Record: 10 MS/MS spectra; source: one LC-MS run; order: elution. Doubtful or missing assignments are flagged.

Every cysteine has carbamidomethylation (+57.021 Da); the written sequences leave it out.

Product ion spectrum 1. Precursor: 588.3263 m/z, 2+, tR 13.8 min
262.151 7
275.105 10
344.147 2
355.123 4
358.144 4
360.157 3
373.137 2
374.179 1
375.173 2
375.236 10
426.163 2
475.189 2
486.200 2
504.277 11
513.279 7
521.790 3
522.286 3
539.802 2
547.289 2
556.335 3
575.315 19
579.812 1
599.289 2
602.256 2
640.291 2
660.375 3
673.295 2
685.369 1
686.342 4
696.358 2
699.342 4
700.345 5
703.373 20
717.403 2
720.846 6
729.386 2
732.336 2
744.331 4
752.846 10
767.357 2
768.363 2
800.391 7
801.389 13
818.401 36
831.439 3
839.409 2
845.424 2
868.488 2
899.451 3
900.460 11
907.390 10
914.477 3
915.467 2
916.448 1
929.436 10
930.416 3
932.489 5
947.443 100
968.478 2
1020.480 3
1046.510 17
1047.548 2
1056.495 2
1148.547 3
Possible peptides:
1. KM[Oxidation]SALLGNTKP 80%
2. other 20%
Peak labels:
- b10-18^2, 521.790
- b10-17^2, 522.286
- b5, 547.289
- parent-17^2, 579.812
- b6, 660.375
- b7, 717.403
- b8, 831.439
- b9-64, 868.488
- b9-18, 914.477
- b9-17, 915.467
- b9, 932.489
- y10, 1047.548

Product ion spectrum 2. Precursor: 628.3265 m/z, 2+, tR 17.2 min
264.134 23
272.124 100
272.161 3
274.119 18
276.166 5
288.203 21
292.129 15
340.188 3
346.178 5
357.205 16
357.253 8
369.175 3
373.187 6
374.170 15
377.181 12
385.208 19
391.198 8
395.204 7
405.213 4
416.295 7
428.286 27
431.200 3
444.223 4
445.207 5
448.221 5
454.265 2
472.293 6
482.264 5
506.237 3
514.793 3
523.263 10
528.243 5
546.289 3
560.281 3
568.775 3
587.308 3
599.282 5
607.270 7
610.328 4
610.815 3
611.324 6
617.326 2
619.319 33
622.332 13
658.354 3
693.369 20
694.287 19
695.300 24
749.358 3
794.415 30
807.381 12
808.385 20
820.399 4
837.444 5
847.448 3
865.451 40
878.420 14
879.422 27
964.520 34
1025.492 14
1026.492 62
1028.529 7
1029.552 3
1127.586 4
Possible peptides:
1. QYVATAVQGYR 99%
Precursor mass error: +2.2 ppm
Bonds covered: 8 of 10
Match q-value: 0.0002
Source protein: Peptidase, U32 family (MXAN_5839, Q1D047)
Peak labels:
- a2, 264.134
- int. VAT, 272.161
- b2-18, 274.119
- b2, 292.129
- b3-18, 373.187
- b3-17, 374.170
- b3, 391.198
- y3, 395.204
- b4-18, 444.223
- b4-17, 445.207
- int. VQGY, 448.221
- y4-17, 506.237
- y4, 523.263
- parent-18^2, 619.319
- y5, 622.332
- y6, 693.369
- y7, 794.415
- y8-18, 847.448
- y8, 865.451
- y9, 964.520
- y10, 1127.586

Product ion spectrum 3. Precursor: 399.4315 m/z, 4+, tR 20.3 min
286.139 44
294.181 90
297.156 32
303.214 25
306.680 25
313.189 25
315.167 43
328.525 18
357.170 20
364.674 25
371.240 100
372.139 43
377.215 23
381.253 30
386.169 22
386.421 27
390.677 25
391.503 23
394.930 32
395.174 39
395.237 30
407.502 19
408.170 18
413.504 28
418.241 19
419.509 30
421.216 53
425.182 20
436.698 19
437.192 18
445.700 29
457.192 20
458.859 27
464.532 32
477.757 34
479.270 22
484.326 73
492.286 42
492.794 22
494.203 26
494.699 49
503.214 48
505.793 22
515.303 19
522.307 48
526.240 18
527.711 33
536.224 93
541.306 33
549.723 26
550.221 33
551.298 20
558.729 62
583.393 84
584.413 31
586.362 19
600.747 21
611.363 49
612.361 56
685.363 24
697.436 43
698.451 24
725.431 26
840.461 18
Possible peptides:
1. GKEFQDITNETFK plus a calcium ion in place of two protons (+37.947 Da), site not determined 90%
Source protein: Alkyl hydroperoxide reductase C (ahpC, Q1DC07)
Peak labels:
- y2, 294.181
- b3-18, 297.156
- b3, 315.167
- b6^2, 372.139
- y3-18, 377.215
- parent-18^4, 394.930
- parent-17^4, 395.174
- y8-17^2, 494.699
- y8^2, 503.214
- b9-17^2, 527.711
- b9^2, 536.224
- y9-17^2, 558.729
- b10^2, 600.747

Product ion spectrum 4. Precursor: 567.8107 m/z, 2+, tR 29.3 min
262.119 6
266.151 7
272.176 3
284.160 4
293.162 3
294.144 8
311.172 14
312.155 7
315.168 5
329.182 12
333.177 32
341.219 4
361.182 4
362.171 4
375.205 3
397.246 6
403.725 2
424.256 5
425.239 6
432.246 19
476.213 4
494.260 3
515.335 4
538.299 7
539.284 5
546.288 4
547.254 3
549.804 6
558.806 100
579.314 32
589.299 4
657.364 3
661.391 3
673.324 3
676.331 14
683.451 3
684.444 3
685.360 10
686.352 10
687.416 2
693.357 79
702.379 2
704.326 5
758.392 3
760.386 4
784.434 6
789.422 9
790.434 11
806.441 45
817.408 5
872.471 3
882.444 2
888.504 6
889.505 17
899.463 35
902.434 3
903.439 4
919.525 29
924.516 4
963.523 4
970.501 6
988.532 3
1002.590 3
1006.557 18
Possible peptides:
1. QSLLNFVDAK 99%
Precursor mass error: -1.1 ppm
Bonds covered: 7 of 9
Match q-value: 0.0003
Source protein: Fumarate hydratase class I (fumB, Q1D7K8)
Peak labels:
- int. NF, 262.119
- b3-18, 311.172
- b3-17, 312.155
- y3-18, 315.168
- b3, 329.182
- y3, 333.177
- int. LLN, 341.219
- int. FVD, 362.171
- int. LNF, 375.205
- y7^2, 403.725
- b4-18, 424.256
- b4-17, 425.239
- y4, 432.246
- int. NFVD, 476.213
- b5-18, 538.299
- b5-17, 539.284
- parent-18^2, 558.806
- y5, 579.314
- y6-17, 676.331
- b6-17, 686.352
- y6, 693.357
- b7-18, 784.434
- y7-17, 789.422
- y7, 806.441
- b8-18, 899.463
- y8, 919.525
- b9-18, 970.501
- y9, 1006.557

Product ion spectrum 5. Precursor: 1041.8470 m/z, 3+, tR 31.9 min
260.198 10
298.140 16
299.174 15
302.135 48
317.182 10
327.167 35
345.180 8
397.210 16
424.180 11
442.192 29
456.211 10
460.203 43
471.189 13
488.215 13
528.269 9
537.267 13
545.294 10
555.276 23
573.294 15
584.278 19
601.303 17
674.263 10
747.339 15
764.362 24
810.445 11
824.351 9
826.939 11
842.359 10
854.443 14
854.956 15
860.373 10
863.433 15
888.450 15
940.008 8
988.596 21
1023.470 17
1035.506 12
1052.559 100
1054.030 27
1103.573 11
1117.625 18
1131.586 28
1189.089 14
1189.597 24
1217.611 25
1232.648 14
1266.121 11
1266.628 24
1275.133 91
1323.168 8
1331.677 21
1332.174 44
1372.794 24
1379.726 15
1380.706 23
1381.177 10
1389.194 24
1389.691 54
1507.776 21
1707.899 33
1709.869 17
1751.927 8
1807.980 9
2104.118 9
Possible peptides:
1. SASVDLN[Deamidated]GDGTPEAVSIQFDEPKNEFILK via the M+2 peak 90%
Bonds covered: 14 of 28
Source protein: Uncharacterized protein (MXAN_0027, Q1DGB3)
Peak labels:
- y2, 260.198
- int. PEA, 298.140
- int. SVD, 302.135
- a4, 317.182
- b4-18, 327.167
- b4, 345.180
- int. PEAV, 397.210
- b5-18, 442.192
- b5, 460.203
- a6, 545.294
- b6-18, 555.276
- b6, 573.294
- b9-18, 842.359
- y14^2, 854.443
- b9, 860.373
- y8, 988.596
- parent-17^3, 1035.506
- y18^2, 1052.559
- y9, 1117.625
- y20^2, 1131.586
- y21^2, 1189.089
- y21^2 13C, 1189.597
- y22^2, 1217.611
- y10, 1232.648
- y23-18^2, 1266.121
- y23-17^2, 1266.628
- y23^2, 1275.133
- y24-17^2, 1323.168
- y24^2, 1331.677
- y24^2 13C, 1332.174
- y11, 1379.726
- y25^2, 1389.194
- y25^2 13C, 1389.691
- y12, 1507.776
- y14, 1707.899
- y18, 2104.118

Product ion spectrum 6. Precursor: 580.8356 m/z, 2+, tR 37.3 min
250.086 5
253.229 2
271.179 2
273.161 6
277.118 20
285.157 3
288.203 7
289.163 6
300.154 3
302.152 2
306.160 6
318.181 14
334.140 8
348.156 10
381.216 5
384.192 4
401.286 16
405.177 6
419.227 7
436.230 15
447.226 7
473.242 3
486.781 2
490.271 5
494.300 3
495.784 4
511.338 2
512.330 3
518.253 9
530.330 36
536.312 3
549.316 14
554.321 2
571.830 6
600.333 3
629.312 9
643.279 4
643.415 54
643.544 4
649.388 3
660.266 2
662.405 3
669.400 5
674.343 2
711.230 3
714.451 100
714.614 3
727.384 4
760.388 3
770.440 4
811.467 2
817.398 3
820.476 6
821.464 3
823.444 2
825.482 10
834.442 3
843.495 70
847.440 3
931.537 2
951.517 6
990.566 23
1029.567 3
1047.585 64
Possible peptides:
1. LGFEALELLR 99%
Precursor mass error: -3.0 ppm
Bonds covered: 8 of 9
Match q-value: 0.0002
Peak labels:
- y2-17, 271.179
- int. FE, 277.118
- y2, 288.203
- b3, 318.181
- int. GFE, 334.140
- int. FEA, 348.156
- y3, 401.286
- int. GFEA, 405.177
- a4, 419.227
- b4, 447.226
- y8-18^2, 486.781
- y8^2, 495.784
- y4, 530.330
- parent-18^2, 571.830
- y5, 643.415
- y6, 714.451
- b7, 760.388
- y7-18, 825.482
- y7, 843.495
- y8, 990.566
- y9-18, 1029.567
- y9, 1047.585

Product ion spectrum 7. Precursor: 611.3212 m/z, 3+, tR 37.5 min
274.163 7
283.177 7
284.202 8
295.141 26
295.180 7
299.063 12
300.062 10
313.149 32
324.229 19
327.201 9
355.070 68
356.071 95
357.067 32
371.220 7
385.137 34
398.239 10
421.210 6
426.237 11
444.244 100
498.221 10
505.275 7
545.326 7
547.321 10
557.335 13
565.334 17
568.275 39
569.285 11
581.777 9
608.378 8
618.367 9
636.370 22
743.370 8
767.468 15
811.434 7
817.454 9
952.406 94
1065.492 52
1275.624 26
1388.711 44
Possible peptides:
1. KYEFPGDDIPIIPGSAL 99%
Precursor mass error: +0.8 ppm
Bonds covered: 7 of 16
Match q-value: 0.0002
Peak labels:
- int. PGSA, 313.149
- int. IPI, 324.229
- int. PGDD, 385.137
- b3, 421.210
- y5-18, 426.237
- y5, 444.244
- int. PGDDI, 498.221
- y6, 557.335
- int. PIIPGS, 565.334
- b4, 568.275
- b10^2, 581.777
- y8, 767.468
- b8, 952.406
- b9, 1065.492
- b11, 1275.624
- b12, 1388.711

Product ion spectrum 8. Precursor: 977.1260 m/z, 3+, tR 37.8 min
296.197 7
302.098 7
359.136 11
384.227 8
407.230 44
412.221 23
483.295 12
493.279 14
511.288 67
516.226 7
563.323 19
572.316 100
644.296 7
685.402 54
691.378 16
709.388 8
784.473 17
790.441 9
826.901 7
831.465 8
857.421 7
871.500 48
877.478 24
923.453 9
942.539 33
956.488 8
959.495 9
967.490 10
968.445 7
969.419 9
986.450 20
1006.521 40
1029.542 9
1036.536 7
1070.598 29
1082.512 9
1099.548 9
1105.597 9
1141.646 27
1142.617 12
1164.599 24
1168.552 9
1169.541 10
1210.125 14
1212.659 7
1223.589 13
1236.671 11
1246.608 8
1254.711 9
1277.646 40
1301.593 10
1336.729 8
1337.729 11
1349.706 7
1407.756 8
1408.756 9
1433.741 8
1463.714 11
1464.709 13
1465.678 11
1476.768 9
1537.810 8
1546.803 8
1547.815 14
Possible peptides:
1. LDDTAQDNLLSDYWGDVESVQGVYPK via the M+2 peak 99%
Bonds covered: 14 of 25
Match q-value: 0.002
Source protein: Conserved domain protein (MXAN_1193, Q1DD21)
Peak labels:
- int. WGD, 359.136
- int. VQGV, 384.227
- y3, 407.230
- b5, 516.226
- y5, 563.323
- b6, 644.296
- y6, 691.378
- y7, 790.441
- y8, 877.478
- b9-18, 968.445
- b9-17, 969.419
- b9, 986.450
- y9, 1006.521
- b10-17, 1082.512
- b10, 1099.548
- y10, 1105.597
- b11-18, 1168.552
- b11-17, 1169.541
- y12, 1277.646
- b12, 1301.593
- y13, 1463.714
- y13 13C, 1464.709

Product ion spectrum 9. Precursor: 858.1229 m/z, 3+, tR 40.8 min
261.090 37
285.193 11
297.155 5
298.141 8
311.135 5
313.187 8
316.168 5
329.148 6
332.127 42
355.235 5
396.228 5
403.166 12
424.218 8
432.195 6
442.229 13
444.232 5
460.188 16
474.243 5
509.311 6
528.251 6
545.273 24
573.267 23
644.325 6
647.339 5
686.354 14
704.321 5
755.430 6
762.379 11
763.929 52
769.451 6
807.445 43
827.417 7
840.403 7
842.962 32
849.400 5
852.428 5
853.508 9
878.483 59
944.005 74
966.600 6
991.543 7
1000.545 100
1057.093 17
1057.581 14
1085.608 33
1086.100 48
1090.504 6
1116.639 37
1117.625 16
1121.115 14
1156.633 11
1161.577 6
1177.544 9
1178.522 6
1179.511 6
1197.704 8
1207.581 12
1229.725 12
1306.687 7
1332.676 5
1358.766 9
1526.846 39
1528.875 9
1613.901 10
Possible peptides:
1. MEAAGILMAASPAELGTTLQEALKR 99%
Precursor mass error: +2.7 ppm
Bonds covered: 13 of 24
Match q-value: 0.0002
Source protein: Succinate--CoA ligase [ADP-forming] subunit alpha (sucD, Q1D6I8)
Peak labels:
- b2, 261.090
- int. PAE, 298.141
- int. QEA-18, 311.135
- int. AAGI, 313.187
- int. LMA, 316.168
- int. QEA, 329.148
- b3, 332.127
- int. AGIL, 355.235
- b4, 403.166
- a5, 432.195
- int. LQEA, 442.229
- b5, 460.188
- a6, 545.273
- b6, 573.267
- b7, 686.354
- y14^2, 763.929
- y15^2, 807.445
- y16^2, 842.962
- y17^2, 878.483
- y18^2, 944.005
- y19-18^2, 991.543
- y19^2, 1000.545
- y20^2, 1057.093
- y21^2, 1085.608
- y10, 1116.639
- y22^2, 1121.115
- y23^2, 1156.633
- y11, 1229.725
- y12, 1358.766
- y14, 1526.846
- y15, 1613.901

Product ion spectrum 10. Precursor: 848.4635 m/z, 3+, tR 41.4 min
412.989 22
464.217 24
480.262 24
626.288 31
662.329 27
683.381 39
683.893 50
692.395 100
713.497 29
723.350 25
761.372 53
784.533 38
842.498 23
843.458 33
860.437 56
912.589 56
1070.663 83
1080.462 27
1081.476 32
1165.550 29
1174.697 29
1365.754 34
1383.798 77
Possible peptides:
1. AAEGYGLVVVAEPSEGTGAALLNLIK via the M+1 peak 90%
Bonds covered: 7 of 25
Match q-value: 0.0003
Source protein: Uroporphyrinogen-III synthase (hemD, Q1D8Z7)
Peak labels:
- y14-18^2, 683.381
- y14-17^2, 683.893
- y14^2, 692.395
- y6, 713.497
- b8, 761.372
- y7, 784.533
- b9, 860.437
- y9, 912.589
- y11, 1070.663
- y14-18, 1365.754
- y14, 1383.798

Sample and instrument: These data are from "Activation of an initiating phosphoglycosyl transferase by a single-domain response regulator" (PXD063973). The sample was taken from Myxococcus xanthus DK 1622. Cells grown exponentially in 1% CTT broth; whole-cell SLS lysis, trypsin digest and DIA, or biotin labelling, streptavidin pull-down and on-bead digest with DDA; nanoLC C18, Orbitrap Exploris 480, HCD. Conditions of this sample: strain: DK1622 background; material: cells. Digestion of the proteins employed trypsin. Spectra were recorded on Orbitrap Exploris 480 using HCD fragmentation.